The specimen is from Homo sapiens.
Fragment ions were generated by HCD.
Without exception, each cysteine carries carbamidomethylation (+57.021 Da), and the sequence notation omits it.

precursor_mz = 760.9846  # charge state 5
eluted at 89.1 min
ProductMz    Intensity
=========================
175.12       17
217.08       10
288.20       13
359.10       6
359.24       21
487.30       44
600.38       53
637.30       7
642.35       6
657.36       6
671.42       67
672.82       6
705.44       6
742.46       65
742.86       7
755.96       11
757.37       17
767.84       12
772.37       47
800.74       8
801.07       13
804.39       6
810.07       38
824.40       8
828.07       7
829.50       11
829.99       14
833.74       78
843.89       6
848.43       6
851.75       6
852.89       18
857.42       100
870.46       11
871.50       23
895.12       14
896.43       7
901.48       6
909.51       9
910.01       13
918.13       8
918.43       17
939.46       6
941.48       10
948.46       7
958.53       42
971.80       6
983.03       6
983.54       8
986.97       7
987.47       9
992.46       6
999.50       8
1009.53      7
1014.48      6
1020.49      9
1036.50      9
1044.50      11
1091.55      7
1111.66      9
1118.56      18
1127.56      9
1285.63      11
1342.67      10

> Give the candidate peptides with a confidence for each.
KLADDVDLEQVANETHGHVGADLAALCSEAALQAIR (0.99)

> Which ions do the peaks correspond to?
175.12 [y(1)]; 288.20 [y(2)]; 359.24 [y(3)]; 487.30 [y(4)]; 600.38 [y(5)]; 671.42 [y(6)]; 742.46 [y(7)]; 871.50 [y(8)]; 958.53 [y(9)]; 1118.56 [y(10)]; 642.35 [b(6)]; 757.37 [b(7)]; 870.46 [b(8)]; 999.50 [b(9)]; 1127.56 [b(10)]; 918.43 [b(17)++]; 986.97 [b(18)++]; 1036.50 [b(19)++]; 772.37 [b(22)+++]; 810.07 [b(23)+++]; 833.74 [b(24)+++]; 1285.63 [b(25)++]; 857.42 [b(25)+++]; 895.12 [b(26)+++]; 948.46 [b(27)+++]; 1020.49 [b(29)+++]; 217.08 [int(SE)]; 987.47 [b(18)++ 13C]

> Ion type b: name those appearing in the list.
b6, b7, b8, b9, b10, b17, b18, b19, b22, b23, b24, b25, b26, b27 and b29.